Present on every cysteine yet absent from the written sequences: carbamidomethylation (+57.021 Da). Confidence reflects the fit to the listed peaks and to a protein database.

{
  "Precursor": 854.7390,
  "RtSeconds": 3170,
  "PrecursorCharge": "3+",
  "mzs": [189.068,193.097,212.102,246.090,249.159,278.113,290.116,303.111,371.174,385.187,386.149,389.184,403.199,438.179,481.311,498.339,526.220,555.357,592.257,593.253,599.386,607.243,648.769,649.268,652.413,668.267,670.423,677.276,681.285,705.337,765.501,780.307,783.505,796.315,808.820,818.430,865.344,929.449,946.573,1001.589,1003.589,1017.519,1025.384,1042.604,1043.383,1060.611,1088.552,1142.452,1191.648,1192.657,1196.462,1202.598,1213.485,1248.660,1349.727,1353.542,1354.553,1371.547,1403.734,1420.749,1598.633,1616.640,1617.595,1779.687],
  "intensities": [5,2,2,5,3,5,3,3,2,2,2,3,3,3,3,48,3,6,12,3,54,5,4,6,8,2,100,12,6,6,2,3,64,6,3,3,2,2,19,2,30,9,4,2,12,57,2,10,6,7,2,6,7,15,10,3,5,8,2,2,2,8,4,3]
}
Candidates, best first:
  LGMSYEDSCVATGMGGYLATPLLR [99%]
Precursor error: -0.5 ppm; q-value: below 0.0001; Taxon: Nezara viridula; Measured neutral mass: 2561.195 Da; Order taken from the database: L1-S4, Y5-E6, S8-C9, P21-R24
Fragment ions: internal GM at 189.068; internal GMG at 246.090; internal GGY at 278.113; internal TGM at 290.116; internal GMGG at 303.111; b4-H2O at 371.174; b4 at 389.184; y4-NH3 at 481.311; y4 at 498.339; y5 at 599.386; y6-H2O at 652.413; y6 at 670.423; b6 at 681.285; y7-H2O at 765.501; y7 at 783.505; b7 at 796.315; b8-H2O at 865.344; y8 at 946.573; y9 at 1003.589; b9-H2O at 1025.384; y10-H2O at 1042.604; b9 at 1043.383; y10 at 1060.611; b10 at 1142.452; y11 at 1191.648; y11 isotope at 1192.657; b11 at 1213.485; y12 at 1248.660; y13 at 1349.727; b13-H2O at 1353.542; b13 at 1371.547; y14-NH3 at 1403.734; y14 at 1420.749; b16-H2O at 1598.633; b16 at 1616.640; b17 at 1779.687

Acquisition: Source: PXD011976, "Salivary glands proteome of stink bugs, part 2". Source species: Nezara viridula. Salivary gland proteomes of two phytophagous stink bugs, the invasive brown marmorated stink bug and the native southern green stink bug, were characterised by LC-MS/MS to compare salivary protein functions relevant to plant-insect interactions. This part of the dataset holds the southern green stink bug sample. Salivary glands from four mature females dissected, crushed and sonicated in extraction buffer; reduced, alkylated, cleaned up with a 2D Clean-Up Kit, digested in solution with trypsin; LC-MS/MS on Q Exactive Plus, positive ion mode. Experimental condition: material: salivary glands; sex and stage: mature female; extract: soluble protein extract, trypsin digest. Digestion: trypsin. Data acquired on Q Exactive Plus.